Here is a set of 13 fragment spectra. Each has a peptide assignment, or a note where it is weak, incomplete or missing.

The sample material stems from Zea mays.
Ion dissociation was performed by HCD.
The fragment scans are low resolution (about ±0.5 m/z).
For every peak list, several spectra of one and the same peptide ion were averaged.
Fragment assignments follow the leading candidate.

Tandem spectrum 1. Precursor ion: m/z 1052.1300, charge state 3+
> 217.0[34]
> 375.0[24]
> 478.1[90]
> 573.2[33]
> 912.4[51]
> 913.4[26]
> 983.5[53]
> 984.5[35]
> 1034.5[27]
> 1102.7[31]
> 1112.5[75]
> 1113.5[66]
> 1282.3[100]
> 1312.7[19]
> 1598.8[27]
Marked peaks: 912.4 (y8) | 983.5 (y9 +A) | 1112.5 (y10 +E) | 1312.7 (y12 +TV) | 1598.8 (y15 +GND) | 1102.7 (y20²⁺) | 1282.3 (y23²⁺ +DED) | 217.0 (b2 +SE) | 478.1 (b4 +NM[+15.9949]) | 573.2 (b5-H2O) | 913.4 (y8 isotope) | 984.5 (y9 isotope) | 1113.5 (y10 isotope)
Putative peptide: SENM[+15.9949]IDEDN[+0.9840]VQTYGNDTVEASNSIHQVK
Confidence: toss-up
Next best: SENM[+15.9949]IDEDNVQ[+0.9840]TYGNDTVEASNSIHQVK (long shot); SENM[+15.9949]IDEDNVQTYGN[+0.9840]DTVEASNSIHQVK (long shot)
Positional isomers that this scan does not fully resolve.

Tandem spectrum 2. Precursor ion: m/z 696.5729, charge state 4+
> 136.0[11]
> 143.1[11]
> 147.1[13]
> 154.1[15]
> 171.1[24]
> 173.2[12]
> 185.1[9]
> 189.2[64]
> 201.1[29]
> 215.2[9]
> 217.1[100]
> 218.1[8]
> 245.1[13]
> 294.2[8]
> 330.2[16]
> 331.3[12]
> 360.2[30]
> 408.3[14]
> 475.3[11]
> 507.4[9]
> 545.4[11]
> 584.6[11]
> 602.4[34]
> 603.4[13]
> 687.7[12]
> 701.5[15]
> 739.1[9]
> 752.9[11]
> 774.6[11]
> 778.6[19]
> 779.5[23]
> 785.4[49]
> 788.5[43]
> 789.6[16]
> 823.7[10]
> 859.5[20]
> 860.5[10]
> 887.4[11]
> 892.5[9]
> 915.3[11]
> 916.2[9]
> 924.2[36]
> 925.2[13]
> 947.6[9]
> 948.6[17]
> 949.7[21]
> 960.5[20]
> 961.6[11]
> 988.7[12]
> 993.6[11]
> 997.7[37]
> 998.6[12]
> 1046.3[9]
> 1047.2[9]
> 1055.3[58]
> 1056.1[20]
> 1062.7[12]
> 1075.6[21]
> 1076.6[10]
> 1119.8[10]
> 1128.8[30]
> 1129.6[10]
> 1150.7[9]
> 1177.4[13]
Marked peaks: 147.1 (y1 +K) | 294.2 (y2 +F) | 408.3 (y3 +N) | 545.4 (y4 +H) | 602.4 (y5 +G) | 701.5 (y6 +V) | 788.5 (y7 +S) | 859.5 (y8 +A) | 960.5 (y9 +T) | 1075.6 (y10 +D) | 924.2 (y16²⁺) | 997.7 (y17²⁺ +F) | 1055.3 (y18²⁺ +D) | 1128.8 (y19²⁺ +F) | 1177.4 (y20²⁺ +P) | 785.4 (y20³⁺) | 217.1 (b2 +SE) | 189.2 (a2) | 603.4 (y5 isotope) | 789.6 (y7 isotope) | 860.5 (y8 isotope) | 961.6 (y9 isotope) | 1076.6 (y10 isotope)
Putative peptide: SEVDPFDFPRENFQDTASVGHNFK
Confidence: near certain
Mods: none

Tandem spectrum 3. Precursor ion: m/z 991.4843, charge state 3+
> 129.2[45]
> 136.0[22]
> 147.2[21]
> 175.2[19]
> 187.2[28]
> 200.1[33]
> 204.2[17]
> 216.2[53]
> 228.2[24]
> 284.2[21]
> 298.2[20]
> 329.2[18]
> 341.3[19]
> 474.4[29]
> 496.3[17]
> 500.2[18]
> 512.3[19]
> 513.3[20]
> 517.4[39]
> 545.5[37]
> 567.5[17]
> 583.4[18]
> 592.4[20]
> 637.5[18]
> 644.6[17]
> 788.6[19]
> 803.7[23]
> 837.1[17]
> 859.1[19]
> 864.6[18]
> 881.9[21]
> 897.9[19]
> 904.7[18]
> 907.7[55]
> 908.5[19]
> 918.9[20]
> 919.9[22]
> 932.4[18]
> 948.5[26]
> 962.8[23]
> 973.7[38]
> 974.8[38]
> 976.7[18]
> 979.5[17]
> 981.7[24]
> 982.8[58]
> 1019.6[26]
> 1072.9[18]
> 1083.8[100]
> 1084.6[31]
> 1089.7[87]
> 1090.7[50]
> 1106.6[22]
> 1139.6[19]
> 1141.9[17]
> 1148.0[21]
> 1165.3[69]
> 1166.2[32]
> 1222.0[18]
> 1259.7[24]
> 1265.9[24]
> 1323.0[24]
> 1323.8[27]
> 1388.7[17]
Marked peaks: 147.2 (y1 +K) | 567.5 (y5) | 284.2 (y5²⁺) | 1089.7 (y10) | 545.5 (y10²⁺) | 1259.7 (y12 +GL) | 918.9 (y19²⁺) | 962.8 (y20²⁺ +S) | 1083.8 (y23²⁺ +GQG) | 1165.3 (y24²⁺ +Y) | 1222.0 (y25²⁺ +L) | 1323.0 (y27²⁺ +DS) | 919.9 (y28³⁺ +I) | 216.2 (b2 +TN) | 329.2 (b3 +I) | 644.6 (b6 +DSL) | 864.6 (b8 +YG) | 129.2 (y1-H2O) | 228.2 (y2-H2O) | 513.3 (b5-H2O) | 136.0 (imm Y) | 1090.7 (y10 isotope)
Putative peptide: TNIDSLYGQGSSGTGFGAGLPPGRDYASVK
Confidence: very likely
Mods: none

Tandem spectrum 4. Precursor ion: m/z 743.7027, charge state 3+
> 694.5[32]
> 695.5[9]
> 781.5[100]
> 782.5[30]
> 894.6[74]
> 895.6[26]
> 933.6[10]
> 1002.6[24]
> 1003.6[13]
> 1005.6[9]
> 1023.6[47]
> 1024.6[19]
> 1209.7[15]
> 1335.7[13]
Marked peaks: 694.5 (y6) | 781.5 (y7 +S) | 894.6 (y8 +I) | 1023.6 (y9 +E) | 1209.7 (y10 +W) | 933.6 (b9) | 1335.7 (b12 +SWE) | 1005.6 (y9-H2O) | 1002.6 (b10-H2O) | 695.5 (y6 isotope) | 782.5 (y7 isotope) | 895.6 (y8 isotope) | 1003.6 (b10-H2O isotope) | 1024.6 (y9 isotope)
Putative peptide: VHQEVAPATSWEISELGYGR
Confidence: very likely
Mods: none

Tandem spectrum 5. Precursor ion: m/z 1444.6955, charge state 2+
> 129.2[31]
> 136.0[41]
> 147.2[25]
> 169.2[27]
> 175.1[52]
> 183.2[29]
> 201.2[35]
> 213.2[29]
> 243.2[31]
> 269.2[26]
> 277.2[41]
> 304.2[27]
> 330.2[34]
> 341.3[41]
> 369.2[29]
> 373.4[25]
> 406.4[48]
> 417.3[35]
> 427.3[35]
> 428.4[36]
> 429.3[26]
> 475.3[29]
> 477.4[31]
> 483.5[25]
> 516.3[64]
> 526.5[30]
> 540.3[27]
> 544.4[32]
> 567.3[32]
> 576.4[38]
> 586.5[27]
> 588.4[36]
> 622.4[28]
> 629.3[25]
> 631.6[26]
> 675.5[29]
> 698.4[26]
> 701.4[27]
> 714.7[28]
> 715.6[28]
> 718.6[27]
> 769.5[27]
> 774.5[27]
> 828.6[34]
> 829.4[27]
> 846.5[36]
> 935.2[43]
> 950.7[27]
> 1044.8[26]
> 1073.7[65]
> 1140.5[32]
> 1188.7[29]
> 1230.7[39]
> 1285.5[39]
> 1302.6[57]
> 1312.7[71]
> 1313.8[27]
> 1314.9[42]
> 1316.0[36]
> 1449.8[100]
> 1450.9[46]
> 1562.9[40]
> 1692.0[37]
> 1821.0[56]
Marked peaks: 175.1 (y1 +R) | 304.2 (y2 +E) | 417.3 (y3 +I) | 516.3 (y4 +V) | 631.6 (y5 +D) | 718.6 (y6 +S) | 846.5 (y7 +Q) | 1073.7 (y9 +NL) | 1188.7 (y10 +D) | 1302.6 (y11 +N) | 1449.8 (y12 +F) | 1562.9 (y13 +L) | 1692.0 (y14 +E) | 1821.0 (y15 +E) | 201.2 (b2 +SL) | 477.4 (b4 +FE) | 769.5 (b6 +EY) | 701.4 (y6-NH3) | 183.2 (b2-H2O) | 330.2 (b3-H2O) | 588.4 (b5-H2O) | 136.0 (imm Y) | 1450.9 (y12 isotope)
Putative peptide: SLFEEYLSVEELFNDNLQSDVIER
Confidence: near certain
Mods: none

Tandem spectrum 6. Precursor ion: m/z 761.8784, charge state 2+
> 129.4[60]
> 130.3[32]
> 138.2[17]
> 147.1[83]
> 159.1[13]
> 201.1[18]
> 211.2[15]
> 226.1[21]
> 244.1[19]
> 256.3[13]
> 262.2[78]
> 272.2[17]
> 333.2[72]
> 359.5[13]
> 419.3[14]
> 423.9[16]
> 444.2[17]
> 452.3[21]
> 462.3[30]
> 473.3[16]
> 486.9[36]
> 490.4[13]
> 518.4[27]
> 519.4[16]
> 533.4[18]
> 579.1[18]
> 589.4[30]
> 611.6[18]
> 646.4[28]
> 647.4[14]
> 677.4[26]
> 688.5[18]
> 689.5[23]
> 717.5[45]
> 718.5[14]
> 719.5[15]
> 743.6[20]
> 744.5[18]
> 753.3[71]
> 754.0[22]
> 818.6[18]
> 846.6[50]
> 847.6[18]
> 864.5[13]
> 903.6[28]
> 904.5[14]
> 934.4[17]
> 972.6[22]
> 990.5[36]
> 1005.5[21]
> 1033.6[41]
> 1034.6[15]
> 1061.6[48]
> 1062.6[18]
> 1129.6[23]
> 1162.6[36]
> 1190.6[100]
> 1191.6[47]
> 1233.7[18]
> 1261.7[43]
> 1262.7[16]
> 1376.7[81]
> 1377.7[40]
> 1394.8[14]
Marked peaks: 147.1 (y1 +K) | 262.2 (y2 +D) | 333.2 (y3 +A) | 462.3 (y4 +E) | 533.4 (y5 +A) | 677.4 (y7 +GS) | 934.4 (y10 +GAE) | 1005.5 (y11 +A) | 256.3 (b2 +RV) | 419.3 (b3 +Y) | 518.4 (b4 +V) | 589.4 (b5 +A) | 646.4 (b6 +G) | 717.5 (b7 +A) | 359.5 (b7²⁺) | 846.6 (b8 +E) | 423.9 (b8²⁺) | 903.6 (b9 +G) | 452.3 (b9²⁺) | 990.5 (b10 +S) | 1061.6 (b11 +A) | 1190.6 (b12 +E) | 1261.7 (b13 +A) | 1376.7 (b14 +D) | 244.1 (y2-H2O) | 972.6 (b10-H2O) | 490.4 (a4) | 818.6 (a8) | 1233.7 (a13) | 753.3 (prec-H2O²⁺) | 647.4 (b6 isotope) | 718.5 (b7 isotope) | 847.6 (b8 isotope) | 904.5 (b9 isotope) | 1062.6 (b11 isotope) | 1191.6 (b12 isotope) | 1262.7 (b13 isotope) | 1377.7 (b14 isotope)
Putative peptide: RVYVAGAEGSAEADK
Confidence: near certain
Mods: none

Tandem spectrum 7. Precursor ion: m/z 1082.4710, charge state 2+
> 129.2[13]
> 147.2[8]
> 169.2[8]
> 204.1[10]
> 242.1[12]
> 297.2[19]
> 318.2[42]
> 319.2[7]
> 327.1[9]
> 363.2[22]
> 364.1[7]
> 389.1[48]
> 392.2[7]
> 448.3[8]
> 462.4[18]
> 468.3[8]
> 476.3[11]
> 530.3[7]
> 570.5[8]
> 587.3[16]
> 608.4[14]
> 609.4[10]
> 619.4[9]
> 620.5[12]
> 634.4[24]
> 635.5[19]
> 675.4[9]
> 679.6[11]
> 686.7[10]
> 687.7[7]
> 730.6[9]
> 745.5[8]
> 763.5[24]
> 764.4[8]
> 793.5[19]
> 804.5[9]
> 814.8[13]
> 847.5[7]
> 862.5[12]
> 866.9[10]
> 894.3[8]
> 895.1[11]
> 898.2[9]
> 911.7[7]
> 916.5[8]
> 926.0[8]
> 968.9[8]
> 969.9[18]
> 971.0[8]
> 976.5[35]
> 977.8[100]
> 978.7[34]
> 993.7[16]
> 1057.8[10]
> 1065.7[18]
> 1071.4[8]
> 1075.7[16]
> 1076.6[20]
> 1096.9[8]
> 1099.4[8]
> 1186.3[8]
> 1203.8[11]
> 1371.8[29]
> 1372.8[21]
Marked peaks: 147.2 (y1 +K) | 363.2 (y3 +SE) | 462.4 (y4 +V) | 634.4 (y6 +GD) | 763.5 (y7 +E) | 862.5 (y8 +V) | 976.5 (y9 +N) | 1075.7 (y10 +V) | 1203.8 (y11 +Q) | 1371.8 (y13 +PA) | 686.7 (y13²⁺) | 318.2 (b3 +[+42.0106]-SGM) | 389.1 (b4 +A) | 476.3 (b5 +S) | 793.5 (b8 +DDS) | 129.2 (y1-H2O) | 745.5 (y7-H2O) | 169.2 (b2-H2O) | 1071.4 (b11-H2O) | 448.3 (a5) | 364.1 (y3 isotope) | 764.4 (y7 isotope) | 1372.8 (y13 isotope)
Putative peptide: [+42.0106]-SGMASDDSPAQVNVEGDVSEK
Confidence: near certain
Mods: acetylation on the N-terminus

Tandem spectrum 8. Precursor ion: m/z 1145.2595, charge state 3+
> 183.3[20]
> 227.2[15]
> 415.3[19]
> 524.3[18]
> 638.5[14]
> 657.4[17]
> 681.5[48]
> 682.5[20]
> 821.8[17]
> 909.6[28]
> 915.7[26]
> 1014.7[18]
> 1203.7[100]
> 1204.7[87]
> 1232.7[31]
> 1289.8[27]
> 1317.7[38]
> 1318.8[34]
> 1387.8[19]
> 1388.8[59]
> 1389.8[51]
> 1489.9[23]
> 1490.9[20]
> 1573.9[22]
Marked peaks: 681.5 (y7) | 909.6 (y9 +N[+0.9840]L) | 1318.8 (y13) | 1490.9 (y15 +TA) | 1232.7 (b10) | 1289.8 (b11 +G) | 1388.8 (b12 +V) | 1573.9 (b14 +NA) | 682.5 (y7 isotope)
Putative peptide: VELQYLHDYAGVNASIGLTANPVVN[+0.9840]LSAAFGTK
Confidence: likely
Next best: VELQYLHDYAGVNASIGLTAN[+0.9840]PVVNLSAAFGTK (long shot)
Positional isomers that this scan does not fully resolve.

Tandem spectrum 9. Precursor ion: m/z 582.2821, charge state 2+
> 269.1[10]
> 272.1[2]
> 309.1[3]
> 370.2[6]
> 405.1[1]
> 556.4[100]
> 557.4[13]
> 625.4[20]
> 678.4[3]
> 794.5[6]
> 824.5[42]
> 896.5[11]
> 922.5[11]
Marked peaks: 556.4 (y6) | 794.5 (y8 +AS[+79.9663]) | 922.5 (y10 +AG) | 625.4 (y7-H3PO4) | 824.5 (y10-H3PO4) | 678.4 (b9-H3PO4) | 557.4 (y6 isotope)
Putative peptide: VAAAGAS[+79.9663]PAAAAR
Confidence: very likely
Mods: phosphorylation on S7

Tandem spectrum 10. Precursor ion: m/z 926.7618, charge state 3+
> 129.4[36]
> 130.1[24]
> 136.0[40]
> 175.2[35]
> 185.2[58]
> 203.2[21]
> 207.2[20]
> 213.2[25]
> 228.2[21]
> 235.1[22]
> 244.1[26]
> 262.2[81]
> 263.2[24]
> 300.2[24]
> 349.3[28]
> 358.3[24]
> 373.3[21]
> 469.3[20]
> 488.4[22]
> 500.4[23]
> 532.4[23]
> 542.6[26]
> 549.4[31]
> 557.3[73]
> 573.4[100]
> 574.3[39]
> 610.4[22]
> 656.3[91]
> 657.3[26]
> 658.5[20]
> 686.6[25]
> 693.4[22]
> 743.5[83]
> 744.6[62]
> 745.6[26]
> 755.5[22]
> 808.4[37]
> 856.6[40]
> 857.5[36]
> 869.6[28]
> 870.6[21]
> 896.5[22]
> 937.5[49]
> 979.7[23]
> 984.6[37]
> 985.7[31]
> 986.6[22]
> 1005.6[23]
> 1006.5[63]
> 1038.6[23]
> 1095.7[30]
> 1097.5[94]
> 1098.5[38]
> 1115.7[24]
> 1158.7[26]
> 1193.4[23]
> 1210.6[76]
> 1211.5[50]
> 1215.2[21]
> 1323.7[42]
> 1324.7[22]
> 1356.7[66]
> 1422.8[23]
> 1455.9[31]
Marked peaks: 500.4 (y4) | 557.3 (y5 +G) | 656.3 (y6 +V) | 755.5 (y7 +V) | 869.6 (y8 +N) | 984.6 (y9 +D) | 1356.7 (y12 +DEQ) | 1455.9 (y13 +V) | 136.0 (b2²⁺ +RL) | 693.4 (b5 +M[+15.9949]FE) | 808.4 (b6 +D) | 937.5 (b7 +E) | 469.3 (b7²⁺) | 1097.5 (b8 +C[+57.0215]) | 549.4 (b8²⁺) | 1210.6 (b9 +I) | 1323.7 (b10 +L) | 1422.8 (b11 +V) | 130.1 (y1-NH3) | 657.3 (y6 isotope) | 1098.5 (b8 isotope) | 1211.5 (b9 isotope) | 1324.7 (b10 isotope)
Putative peptide: RLM[+15.9949]FEDEC[+57.0215]ILVDEQDNVVGHESK
Confidence: near certain
Mods: oxidation on M3 and carbamidomethylation on C8

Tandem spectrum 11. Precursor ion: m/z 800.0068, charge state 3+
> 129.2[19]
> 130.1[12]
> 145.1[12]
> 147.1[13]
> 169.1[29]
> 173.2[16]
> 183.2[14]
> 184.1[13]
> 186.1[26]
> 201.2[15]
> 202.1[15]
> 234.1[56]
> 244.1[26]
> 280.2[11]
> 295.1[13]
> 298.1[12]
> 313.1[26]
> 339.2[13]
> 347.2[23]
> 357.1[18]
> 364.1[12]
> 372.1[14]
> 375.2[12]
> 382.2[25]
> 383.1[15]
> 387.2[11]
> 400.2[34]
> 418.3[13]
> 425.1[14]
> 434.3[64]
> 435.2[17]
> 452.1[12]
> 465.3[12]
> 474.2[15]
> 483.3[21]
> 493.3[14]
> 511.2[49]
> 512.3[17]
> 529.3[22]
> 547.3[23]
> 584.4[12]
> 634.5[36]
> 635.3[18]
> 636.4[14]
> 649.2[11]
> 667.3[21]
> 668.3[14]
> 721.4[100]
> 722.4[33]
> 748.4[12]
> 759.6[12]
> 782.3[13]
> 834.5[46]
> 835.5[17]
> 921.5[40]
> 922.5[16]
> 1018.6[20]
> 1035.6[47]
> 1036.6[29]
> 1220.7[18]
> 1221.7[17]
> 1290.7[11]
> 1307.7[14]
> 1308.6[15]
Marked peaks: 147.1 (y1 +K) | 234.1 (y2 +S) | 347.2 (y3 +I) | 434.3 (y4 +S) | 547.3 (y5 +L) | 634.5 (y6 +S) | 721.4 (y7 +S) | 834.5 (y8 +L) | 921.5 (y9 +S) | 1035.6 (y10 +N) | 1220.7 (y12 +GQ) | 1307.7 (y13 +S) | 759.6 (y15²⁺ +PL) | 244.1 (b3 +[+42.0106]-SGG) | 1290.7 (y13-NH3) | 169.1 (b2-H2O) | 313.1 (b4-H3PO4) | 400.2 (b5-H3PO4) | 529.3 (b6-H3PO4 or y5-H2O) | 435.2 (y4 isotope) | 635.3 (y6 isotope) | 722.4 (y7 isotope) | 835.5 (y8 isotope) | 922.5 (y9 isotope) | 1036.6 (y10 isotope) | 1221.7 (y12 isotope)
Putative peptide: [+42.0106]-SGGS[+79.9663]SESS[+79.9663]PLSGQNSLSSLSISK
Confidence: toss-up
Next best: [+42.0106]-SGGSSES[+79.9663]S[+79.9663]PLSGQNSLSSLSISK (long shot); [+42.0106]-SGGSS[+79.9663]ESS[+79.9663]PLSGQNSLSSLSISK (long shot); [+42.0106]-SGGS[+79.9663]SES[+79.9663]SPLSGQNSLSSLSISK (long shot)
Positional isomers that this scan does not fully resolve.

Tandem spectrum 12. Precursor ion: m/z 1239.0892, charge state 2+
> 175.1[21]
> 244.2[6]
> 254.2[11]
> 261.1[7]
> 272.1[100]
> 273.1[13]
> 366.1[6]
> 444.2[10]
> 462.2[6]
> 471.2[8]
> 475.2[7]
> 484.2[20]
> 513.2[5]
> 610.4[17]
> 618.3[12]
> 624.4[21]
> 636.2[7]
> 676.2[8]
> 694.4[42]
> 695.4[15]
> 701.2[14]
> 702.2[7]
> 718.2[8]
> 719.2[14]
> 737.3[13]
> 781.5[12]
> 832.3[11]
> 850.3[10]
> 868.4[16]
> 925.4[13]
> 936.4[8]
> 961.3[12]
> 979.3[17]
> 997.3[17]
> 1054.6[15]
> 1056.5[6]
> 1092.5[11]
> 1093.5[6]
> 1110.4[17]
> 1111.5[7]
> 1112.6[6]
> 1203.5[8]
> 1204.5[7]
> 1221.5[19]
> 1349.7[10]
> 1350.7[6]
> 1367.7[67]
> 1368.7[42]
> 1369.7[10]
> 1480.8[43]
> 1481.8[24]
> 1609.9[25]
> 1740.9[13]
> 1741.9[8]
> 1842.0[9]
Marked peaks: 272.1 (y2 +PR) | 484.2 (y4 +LV) | 694.4 (y6 +PL) | 781.5 (y7 +S) | 1054.6 (y10 +SEG) | 1367.7 (y13 +EPS) | 1480.8 (y14 +L) | 1609.9 (y15 +E) | 1740.9 (y16 +M) | 1842.0 (y17 +T) | 636.2 (b7) | 737.3 (b8 +T) | 868.4 (b9 +M) | 997.3 (b10 +E) | 1110.4 (b11 +L) | 254.2 (y2-H2O) | 1349.7 (y13-H2O) | 244.2 (b3-H2O) | 618.3 (b7-H2O) | 719.2 (b8-H2O) | 850.3 (b9-H2O) | 979.3 (b10-H2O) | 1092.5 (b11-H2O) | 1221.5 (b12-H2O) | 175.1 (y1 or b2) | 695.4 (y6 isotope) | 1093.5 (b11-H2O isotope) | 1111.5 (b11 isotope) | 1368.7 (y13 isotope) | 1481.8 (y14 isotope) | 1741.9 (y16 isotope)
Putative peptide: SSSTGSETMELEPSSEGSPLLVPR
Confidence: very likely
Mods: none

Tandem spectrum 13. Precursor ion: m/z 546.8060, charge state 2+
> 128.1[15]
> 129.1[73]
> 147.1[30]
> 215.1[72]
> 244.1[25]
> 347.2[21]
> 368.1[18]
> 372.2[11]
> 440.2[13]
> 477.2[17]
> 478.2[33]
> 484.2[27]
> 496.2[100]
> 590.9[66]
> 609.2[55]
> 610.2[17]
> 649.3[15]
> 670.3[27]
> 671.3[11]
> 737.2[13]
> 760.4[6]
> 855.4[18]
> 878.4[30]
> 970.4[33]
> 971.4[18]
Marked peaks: 147.1 (y1 +K) | 496.2 (y4 +PDH) | 609.2 (y5 +L) | 878.4 (y8 +GVI) | 440.2 (y8²⁺) | 215.1 (b2 +VD) | 484.2 (b5 +GVI) | 129.1 (y1-H2O) | 478.2 (y4-H2O) | 244.1 (a3) | 610.2 (y5 isotope)
Putative peptide: VDGVILPDHK
Confidence: very likely
Mods: none